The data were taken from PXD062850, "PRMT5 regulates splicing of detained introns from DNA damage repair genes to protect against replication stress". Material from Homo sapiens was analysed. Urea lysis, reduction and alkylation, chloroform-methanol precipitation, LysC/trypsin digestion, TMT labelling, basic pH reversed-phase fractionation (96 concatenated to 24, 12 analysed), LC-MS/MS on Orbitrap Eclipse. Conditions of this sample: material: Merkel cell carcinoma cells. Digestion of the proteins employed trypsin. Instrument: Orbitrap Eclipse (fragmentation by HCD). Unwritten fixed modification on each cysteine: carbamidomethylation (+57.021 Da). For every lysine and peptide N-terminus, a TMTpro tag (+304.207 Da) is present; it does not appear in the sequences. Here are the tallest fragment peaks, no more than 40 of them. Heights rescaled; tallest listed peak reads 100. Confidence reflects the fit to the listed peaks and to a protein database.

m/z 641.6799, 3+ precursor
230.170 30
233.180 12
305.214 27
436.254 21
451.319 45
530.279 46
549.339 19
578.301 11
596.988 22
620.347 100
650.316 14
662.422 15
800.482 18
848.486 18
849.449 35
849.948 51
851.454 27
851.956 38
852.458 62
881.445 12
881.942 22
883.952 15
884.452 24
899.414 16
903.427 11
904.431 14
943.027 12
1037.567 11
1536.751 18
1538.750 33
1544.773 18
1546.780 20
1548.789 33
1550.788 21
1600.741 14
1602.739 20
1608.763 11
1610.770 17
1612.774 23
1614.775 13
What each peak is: no ion series assigned
Candidate peptides: not identified